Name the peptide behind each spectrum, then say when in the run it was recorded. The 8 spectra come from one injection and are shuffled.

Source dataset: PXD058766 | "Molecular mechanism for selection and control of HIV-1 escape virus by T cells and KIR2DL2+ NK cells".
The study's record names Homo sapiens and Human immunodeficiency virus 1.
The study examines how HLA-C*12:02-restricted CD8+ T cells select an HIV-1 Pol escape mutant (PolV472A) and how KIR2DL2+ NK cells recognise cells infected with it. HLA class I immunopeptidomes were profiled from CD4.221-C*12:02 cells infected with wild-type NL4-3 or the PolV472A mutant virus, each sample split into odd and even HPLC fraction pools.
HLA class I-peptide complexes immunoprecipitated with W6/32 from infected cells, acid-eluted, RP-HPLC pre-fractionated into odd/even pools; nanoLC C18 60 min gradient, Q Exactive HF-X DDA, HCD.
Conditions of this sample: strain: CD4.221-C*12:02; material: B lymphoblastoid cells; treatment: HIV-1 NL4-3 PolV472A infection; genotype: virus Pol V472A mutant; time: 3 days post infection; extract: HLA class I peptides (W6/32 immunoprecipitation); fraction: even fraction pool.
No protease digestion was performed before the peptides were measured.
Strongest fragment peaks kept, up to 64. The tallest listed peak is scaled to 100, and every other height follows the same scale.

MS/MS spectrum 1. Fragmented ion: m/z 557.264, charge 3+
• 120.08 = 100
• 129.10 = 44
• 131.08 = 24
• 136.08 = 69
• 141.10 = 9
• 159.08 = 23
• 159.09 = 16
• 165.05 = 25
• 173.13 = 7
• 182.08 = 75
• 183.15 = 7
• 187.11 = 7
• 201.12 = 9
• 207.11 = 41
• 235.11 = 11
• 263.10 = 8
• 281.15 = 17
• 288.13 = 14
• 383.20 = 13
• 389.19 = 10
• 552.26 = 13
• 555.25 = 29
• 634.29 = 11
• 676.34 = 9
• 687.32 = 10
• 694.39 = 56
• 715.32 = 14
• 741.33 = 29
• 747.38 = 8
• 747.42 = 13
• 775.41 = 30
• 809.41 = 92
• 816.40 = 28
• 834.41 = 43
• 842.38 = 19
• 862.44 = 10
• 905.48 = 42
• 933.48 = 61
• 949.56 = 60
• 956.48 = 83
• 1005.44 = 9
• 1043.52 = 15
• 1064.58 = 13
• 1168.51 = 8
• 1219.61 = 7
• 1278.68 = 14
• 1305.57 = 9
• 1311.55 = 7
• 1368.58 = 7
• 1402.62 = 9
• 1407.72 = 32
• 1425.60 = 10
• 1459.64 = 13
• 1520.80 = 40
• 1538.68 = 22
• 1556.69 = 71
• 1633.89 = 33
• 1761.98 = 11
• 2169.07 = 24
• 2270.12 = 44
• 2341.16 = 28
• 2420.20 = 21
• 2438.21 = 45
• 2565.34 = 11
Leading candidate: LPGPHYYTWGDHGGI, 0.99
What each peak is:
  136.08 Y immonium
  159.09 W immonium
  183.15 a2
  383.20 y4
  555.25 y6
  741.33 y7
  842.38 y8
  1005.44 y9
  1168.51 y10
  1305.57 y11
  1402.62 y12
  1459.64 y13
  1538.68 b14
  1556.69 y14
Further peaks fit a co-eluting peptide: ASFDGRISVY (2+), giving b2 159.08, y1 182.08, y2 281.15, b6 634.29, y6 694.39, b7 747.38, y7 809.41, b8 834.41, b9 933.48, y8 956.48, y9 1043.52
Elution time: 54.7 minutes

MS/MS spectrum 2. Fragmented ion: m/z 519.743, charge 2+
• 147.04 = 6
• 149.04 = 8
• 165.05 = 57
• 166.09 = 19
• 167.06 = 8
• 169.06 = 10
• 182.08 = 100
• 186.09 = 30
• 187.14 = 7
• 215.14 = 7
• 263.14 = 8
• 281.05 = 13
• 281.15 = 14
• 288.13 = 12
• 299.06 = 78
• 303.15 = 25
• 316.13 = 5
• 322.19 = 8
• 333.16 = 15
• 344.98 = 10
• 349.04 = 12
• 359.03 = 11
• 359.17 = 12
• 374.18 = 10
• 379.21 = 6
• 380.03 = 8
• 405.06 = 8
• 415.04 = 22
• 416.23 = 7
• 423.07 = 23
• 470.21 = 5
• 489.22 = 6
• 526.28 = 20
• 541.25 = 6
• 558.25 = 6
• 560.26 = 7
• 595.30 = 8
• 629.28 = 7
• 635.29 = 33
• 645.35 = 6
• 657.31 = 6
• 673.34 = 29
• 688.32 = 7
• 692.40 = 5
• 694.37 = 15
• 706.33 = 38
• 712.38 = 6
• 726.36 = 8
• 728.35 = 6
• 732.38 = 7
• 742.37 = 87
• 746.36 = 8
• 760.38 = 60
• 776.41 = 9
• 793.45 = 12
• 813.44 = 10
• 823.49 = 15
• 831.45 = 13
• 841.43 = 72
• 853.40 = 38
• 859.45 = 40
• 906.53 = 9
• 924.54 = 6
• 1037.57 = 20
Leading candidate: ANFANFAHF, 0.99
What each peak is:
  166.09 y1
  169.06 b2-17
  186.09 b2
  303.15 y2
  316.13 b3-17
  333.16 b3
  374.18 y3
  635.29 y5
  706.33 y6
  853.40 y7
Elution time: 61.7 minutes

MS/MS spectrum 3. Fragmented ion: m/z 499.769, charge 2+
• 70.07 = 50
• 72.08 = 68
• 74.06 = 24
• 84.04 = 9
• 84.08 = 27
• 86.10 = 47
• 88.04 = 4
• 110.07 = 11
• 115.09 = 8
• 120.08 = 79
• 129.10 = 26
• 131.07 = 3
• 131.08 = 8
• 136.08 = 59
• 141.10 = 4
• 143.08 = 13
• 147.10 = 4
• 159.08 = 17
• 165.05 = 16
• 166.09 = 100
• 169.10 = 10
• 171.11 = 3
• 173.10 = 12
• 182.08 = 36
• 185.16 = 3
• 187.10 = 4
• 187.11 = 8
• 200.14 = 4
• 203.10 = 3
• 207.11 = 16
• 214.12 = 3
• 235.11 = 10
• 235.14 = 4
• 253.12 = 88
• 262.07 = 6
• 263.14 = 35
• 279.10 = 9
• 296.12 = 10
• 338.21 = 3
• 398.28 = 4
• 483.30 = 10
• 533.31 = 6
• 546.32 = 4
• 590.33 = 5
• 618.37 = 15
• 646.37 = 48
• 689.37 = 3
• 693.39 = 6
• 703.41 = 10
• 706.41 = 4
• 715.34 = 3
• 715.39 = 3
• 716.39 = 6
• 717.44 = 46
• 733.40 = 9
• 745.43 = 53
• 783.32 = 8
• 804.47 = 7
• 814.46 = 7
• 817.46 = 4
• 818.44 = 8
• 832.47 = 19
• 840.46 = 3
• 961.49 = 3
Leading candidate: TGFKVGINY, 0.99
What each peak is:
  72.08 V immonium
  74.06 a1
  84.08 K-17 immonium
  86.10 L/I immonium
  120.08 F immonium
  131.08 a2
  136.08 Y immonium
  159.08 b2
  182.08 y1
  279.10 y2-17
  296.12 y2
  398.28 int(KVGI)
  533.31 b5
  590.33 b6
  693.39 y6
  703.41 b7
  817.46 b8
  840.46 y7
Elution time: 52.8 minutes

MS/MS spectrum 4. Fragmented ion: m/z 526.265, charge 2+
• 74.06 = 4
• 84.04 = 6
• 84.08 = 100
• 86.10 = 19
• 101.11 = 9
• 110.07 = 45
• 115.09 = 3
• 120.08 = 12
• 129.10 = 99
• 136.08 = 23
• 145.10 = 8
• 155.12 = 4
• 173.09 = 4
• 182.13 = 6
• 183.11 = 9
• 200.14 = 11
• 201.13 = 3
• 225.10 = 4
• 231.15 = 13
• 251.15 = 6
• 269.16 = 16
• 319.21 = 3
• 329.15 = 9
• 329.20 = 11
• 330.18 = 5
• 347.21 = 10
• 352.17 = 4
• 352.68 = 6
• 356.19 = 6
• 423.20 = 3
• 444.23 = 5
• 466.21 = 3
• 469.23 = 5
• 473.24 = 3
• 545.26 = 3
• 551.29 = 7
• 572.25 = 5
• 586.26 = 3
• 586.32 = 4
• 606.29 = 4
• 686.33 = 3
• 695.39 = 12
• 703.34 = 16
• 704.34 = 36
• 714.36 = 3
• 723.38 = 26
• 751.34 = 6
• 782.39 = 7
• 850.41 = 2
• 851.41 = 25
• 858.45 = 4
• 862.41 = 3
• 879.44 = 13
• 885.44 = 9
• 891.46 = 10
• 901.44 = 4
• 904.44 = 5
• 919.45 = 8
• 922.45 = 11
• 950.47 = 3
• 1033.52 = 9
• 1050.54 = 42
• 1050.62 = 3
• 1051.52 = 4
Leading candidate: TAKGDLHYF, 0.99
What each peak is:
  74.06 a1
  84.08 K-17 immonium
  86.10 L/I immonium
  101.11 K immonium
  110.07 H immonium
  120.08 F immonium
  136.08 Y immonium
  145.10 a2
  173.09 b2
  329.15 y2
  423.20 int(GDLH)
  466.21 y3
  473.24 b5
  586.32 b6
  695.39 a7
  723.38 b7
  751.34 y6
  862.41 y7-17
  879.44 y7
  950.47 y8
  1051.52 precursor
Further peaks fit a co-eluting peptide: KAFPYSSHL (2+), giving b2 200.14, y2 269.16, b3 347.21, y3 356.19, y5 606.29, y6 703.34, y7 850.41
Elution time: 39.6 minutes

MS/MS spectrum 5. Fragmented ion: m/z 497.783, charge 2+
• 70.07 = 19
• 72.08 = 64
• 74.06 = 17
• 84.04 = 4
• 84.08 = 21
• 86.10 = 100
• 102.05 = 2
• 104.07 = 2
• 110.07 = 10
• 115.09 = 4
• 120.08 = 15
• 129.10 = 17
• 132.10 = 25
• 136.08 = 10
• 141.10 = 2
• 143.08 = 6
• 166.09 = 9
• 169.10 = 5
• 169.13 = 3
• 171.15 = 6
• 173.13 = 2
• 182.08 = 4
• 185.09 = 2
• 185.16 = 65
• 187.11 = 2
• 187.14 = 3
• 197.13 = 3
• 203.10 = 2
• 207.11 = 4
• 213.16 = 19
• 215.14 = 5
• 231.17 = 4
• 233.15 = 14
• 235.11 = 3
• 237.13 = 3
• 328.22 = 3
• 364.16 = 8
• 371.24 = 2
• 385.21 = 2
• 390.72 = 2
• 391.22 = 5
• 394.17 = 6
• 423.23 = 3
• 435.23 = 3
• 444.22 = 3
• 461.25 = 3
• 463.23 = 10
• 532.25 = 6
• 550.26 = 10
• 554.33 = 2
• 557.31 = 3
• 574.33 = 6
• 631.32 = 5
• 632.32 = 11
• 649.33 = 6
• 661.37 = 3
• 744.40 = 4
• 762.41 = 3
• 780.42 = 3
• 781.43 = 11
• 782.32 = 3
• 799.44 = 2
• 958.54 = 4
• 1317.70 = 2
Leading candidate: KAFNISTTL, 0.99
What each peak is:
  74.06 T immonium
  84.08 K-17 immonium
  86.10 L/I immonium
  120.08 F immonium
  132.10 y1
  215.14 y2-18
  233.15 y2
  423.23 b8-18^2+
  444.22 b4-17
  461.25 b4
  557.31 b5-17
  574.33 b5
  661.37 b6
  744.40 b7-18
  762.41 b7
Elution time: 52.5 minutes

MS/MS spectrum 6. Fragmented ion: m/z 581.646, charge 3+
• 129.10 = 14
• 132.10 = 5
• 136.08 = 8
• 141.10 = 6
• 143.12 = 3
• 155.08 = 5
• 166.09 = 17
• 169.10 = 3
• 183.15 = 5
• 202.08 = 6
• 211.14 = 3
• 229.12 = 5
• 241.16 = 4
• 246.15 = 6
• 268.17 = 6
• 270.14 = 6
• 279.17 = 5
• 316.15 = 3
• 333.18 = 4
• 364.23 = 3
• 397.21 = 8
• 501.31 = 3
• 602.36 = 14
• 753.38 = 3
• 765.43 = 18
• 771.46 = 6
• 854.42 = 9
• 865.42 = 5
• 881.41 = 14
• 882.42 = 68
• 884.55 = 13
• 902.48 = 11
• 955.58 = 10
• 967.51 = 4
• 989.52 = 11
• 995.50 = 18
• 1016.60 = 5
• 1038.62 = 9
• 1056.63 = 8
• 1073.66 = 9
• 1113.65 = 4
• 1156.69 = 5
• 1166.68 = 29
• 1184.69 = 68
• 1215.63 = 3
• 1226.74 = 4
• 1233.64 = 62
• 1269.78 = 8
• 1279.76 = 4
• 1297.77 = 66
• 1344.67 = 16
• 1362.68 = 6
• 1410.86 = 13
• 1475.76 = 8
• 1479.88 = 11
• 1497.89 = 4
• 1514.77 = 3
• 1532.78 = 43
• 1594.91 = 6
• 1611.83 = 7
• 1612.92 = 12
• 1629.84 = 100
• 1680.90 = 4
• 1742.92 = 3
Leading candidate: LPGLEPFSHYTLNVR, 0.99
What each peak is:
  136.08 Y immonium
  183.15 a2
  211.14 b2
  268.17 b3
  397.21 int(PGLE)
  501.31 y4
  602.36 y5
  765.43 y6
  902.48 y7
  989.52 y8
  1215.63 y10-18
  1233.64 y10
  1344.67 y11-18
  1362.68 y11
  1475.76 y12
  1514.77 y13-18
  1532.78 y13
  1611.83 y14-18
  1629.84 y14
  1742.92 precursor
Further peaks fit a co-eluting peptide: APPVRHLIATQLLSNL (3+), giving y1 132.10, b2 169.10, y2 246.15, y3 333.18, b7 771.46, b8 884.55, b9 955.58, b10 1056.63, b11 1184.69, b12 1297.77, b13 1410.86, b14 1497.89
Elution time: 63.3 minutes

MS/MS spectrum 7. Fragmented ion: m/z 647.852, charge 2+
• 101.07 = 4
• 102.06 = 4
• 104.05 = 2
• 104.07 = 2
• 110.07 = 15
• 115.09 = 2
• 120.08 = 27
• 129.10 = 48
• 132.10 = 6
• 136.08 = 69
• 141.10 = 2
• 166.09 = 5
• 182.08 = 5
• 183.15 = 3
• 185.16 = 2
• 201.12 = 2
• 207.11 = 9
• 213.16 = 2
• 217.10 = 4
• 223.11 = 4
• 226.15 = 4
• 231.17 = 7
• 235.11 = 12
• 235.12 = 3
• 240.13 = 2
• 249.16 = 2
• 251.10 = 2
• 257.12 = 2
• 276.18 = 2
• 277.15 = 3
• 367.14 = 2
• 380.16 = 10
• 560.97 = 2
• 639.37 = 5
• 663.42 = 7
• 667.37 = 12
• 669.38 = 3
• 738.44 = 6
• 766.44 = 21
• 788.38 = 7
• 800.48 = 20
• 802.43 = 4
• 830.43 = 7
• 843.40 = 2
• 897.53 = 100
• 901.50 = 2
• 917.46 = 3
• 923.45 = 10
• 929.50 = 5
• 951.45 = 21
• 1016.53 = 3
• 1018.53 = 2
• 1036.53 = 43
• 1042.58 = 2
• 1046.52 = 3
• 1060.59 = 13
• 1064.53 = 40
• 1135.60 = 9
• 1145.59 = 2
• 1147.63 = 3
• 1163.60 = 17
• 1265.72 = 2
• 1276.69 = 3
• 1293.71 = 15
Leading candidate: FSYPHRYLVL, 0.99
What each peak is:
  110.07 H immonium
  120.08 F immonium
  132.10 y1
  136.08 Y immonium
  207.11 a2
  213.16 y2-18
  217.10 b2-18
  223.11 int(SY-28)
  231.17 y2
  235.11 b2
  235.12 int(PH)
  249.16 int(YL-28)
  251.10 int(SY)
  277.15 int(YL)
  380.16 b3-18
  663.42 y5
  667.37 int(PHRYL)
  766.44 int(PHRYLV)
  788.38 b6
  800.48 y6
  897.53 y7
  923.45 a7
  951.45 b7
  1036.53 a8
  1046.52 b8-18
  1060.59 y8
  1064.53 b8
  1135.60 a9
  1145.59 b9-18
  1147.63 y9
  1163.60 b9
Elution time: 54.4 minutes

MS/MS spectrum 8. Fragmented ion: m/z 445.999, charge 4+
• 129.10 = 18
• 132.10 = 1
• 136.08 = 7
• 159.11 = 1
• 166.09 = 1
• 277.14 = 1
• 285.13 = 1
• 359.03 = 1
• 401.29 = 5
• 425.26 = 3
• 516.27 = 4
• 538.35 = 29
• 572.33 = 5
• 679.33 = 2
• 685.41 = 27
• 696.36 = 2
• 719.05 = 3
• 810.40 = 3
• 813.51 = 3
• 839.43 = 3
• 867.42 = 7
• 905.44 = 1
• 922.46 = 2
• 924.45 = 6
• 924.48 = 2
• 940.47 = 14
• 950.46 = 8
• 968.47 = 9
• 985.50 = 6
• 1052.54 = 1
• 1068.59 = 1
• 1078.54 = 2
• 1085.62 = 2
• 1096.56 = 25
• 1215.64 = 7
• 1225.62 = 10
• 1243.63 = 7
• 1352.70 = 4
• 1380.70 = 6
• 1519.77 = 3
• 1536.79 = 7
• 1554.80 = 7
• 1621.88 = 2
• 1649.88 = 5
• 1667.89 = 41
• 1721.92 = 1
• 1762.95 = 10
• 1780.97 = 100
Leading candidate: RRGYYNGTKFHRII, 0.99
What each peak is:
  132.10 y1
  136.08 Y immonium
  285.13 int(FH)
  401.29 y3
  516.27 b4-17
  538.35 y4
  679.33 b5-17
  685.41 y5
  696.36 b5
  810.40 b6
  813.51 y6
  839.43 a7
  867.42 b7
  940.47 a8
  950.46 b8-18
  968.47 b8
  1068.59 y9-17
  1085.62 y9
  1096.56 b9
  1215.64 a10
  1225.62 b10-18
  1243.63 b10
  1352.70 a11
  1380.70 b11
  1519.77 b12-17
  1536.79 b12
  1621.88 a13
  1649.88 b13
  1780.97 precursor
Elution time: 33.7 minutes